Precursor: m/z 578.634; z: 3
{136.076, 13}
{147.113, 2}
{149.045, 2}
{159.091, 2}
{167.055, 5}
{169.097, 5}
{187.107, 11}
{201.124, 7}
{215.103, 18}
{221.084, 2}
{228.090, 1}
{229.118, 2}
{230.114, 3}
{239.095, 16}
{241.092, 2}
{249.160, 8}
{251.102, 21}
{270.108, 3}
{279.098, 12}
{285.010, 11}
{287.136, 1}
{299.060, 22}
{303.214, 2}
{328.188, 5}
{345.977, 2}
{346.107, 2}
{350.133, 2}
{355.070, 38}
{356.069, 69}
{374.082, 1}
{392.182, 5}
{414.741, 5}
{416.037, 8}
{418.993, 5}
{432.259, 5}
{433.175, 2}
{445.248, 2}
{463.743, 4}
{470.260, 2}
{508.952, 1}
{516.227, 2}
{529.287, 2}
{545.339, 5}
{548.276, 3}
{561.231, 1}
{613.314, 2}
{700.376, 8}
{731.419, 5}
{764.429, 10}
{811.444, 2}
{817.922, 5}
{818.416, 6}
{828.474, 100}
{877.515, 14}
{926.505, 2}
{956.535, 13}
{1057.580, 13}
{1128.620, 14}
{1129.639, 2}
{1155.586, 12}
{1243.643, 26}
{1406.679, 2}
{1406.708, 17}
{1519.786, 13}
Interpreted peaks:
y1: 147.113
y2: 303.214
y3: 432.259
y4: 545.339
y5: 731.419
y6: 828.474
y6 2+: 414.741
y7: 956.535
y8: 1057.580
y8 2+: 529.287
y9: 1128.620
y10: 1243.643
y11: 1406.708
y12: 1519.786
y13 2+: 817.922
b2: 215.103
b3: 328.188
y6-NH3: 811.444
y7-NH3 2+: 470.260
y10-H2O 2+: 613.314
a2: 187.107
internal DL-CO: 201.124
internal DL: 229.118
internal TQ: 230.114
internal YD-CO: 251.102
internal YD: 279.098
internal YDA: 350.133
internal DLY: 392.182
imm Y: 136.076
imm W: 159.091
y13 2+ 13C: 818.416
First choice: VDLYDATQPWIERK
Probability correct: 99%
Competing matches: none
Elemental formula: C79H120N20O24 | Measured neutral mass: 1732.880 Da | Stretches of unproven order: none

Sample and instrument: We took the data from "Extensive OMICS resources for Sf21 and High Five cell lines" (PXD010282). The study's record names Spodoptera frugiperda and Trichoplusia ni. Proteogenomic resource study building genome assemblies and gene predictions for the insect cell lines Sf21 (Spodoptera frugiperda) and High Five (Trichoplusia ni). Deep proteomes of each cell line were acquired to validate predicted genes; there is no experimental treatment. The sample: strain: High Five; material: cells; extract: tryptic peptides, high pH reversed-phase prefractionated; method: MaxQuant Andromeda peak list, HCD FTMS. The peptides result from digestion with trypsin. Where isotope peaks gave a fragment's charge, it was converted to its singly charged m/z.